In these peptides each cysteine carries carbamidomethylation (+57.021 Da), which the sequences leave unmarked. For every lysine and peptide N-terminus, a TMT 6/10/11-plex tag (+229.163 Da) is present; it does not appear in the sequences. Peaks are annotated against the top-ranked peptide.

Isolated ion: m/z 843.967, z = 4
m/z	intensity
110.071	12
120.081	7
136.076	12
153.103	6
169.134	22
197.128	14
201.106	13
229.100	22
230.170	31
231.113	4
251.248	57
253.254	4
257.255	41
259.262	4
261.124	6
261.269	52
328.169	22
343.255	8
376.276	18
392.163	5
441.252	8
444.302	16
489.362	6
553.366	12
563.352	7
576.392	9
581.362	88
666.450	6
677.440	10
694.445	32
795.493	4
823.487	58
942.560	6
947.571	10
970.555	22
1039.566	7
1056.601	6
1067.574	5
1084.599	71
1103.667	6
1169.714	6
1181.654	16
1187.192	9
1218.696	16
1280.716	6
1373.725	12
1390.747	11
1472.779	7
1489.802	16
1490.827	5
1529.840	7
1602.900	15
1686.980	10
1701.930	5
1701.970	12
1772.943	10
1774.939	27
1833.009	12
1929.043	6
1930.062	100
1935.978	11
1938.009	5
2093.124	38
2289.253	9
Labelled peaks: {"y1": 376.276, "y2": 489.362, "y3": 576.392, "y4": 677.440, "y7": 947.571, "y8": 1103.667, "y9": 1218.696, "y11": 1390.747, "y13": 1602.900, "y14": 1701.970, "y15": 1833.009, "y16": 1930.062, "y17": 2093.124, "y19": 2289.253, "b1": 343.255, "b2": 444.302, "b3": 581.362, "b4": 694.445, "b5": 823.487, "b6": 970.555, "b7": 1084.599, "b8": 1181.654, "b9": 1280.716, "y11-NH3": 1373.725, "y12-NH3": 1472.779, "b3-H2O": 563.352, "b7-NH3": 1067.574, "a3": 553.366, "a4": 666.450, "a5": 795.493, "a6": 942.560, "a7": 1056.601, "int. PV-CO": 169.134, "int. PV": 197.128, "int. PM-CO": 201.106, "int. PM": 229.100, "int. YP": 261.124, "int. PMV": 328.169, "int. YPM": 392.163, "int. PMVI": 441.252, "imm H": 110.071, "imm F": 120.081, "imm Y": 136.076, "cleaved tag": 230.170}
Candidate: LTHIEFNPVYPMVIVGDDRGNVTSLK
Assignment confidence: high
PTMs: only the fixed ones
Calculated monoisotopic mass: 3371.8317 Da
Bond coverage: 21 of 25
Precursor neutral mass: 3371.839 Da

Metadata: The sample was obtained from Mytilus galloprovincialis. Experimental condition: run type: fraction series; material: gills; mixed conditions: control, solvent control (acetone) and TDCPP 10 µg/L at 7 and 28 days; extract: high pH reversed-phase peptide fraction; fraction: fraction 7. The sample was digested using trypsin. The measurements were made on LTQ Orbitrap Elite.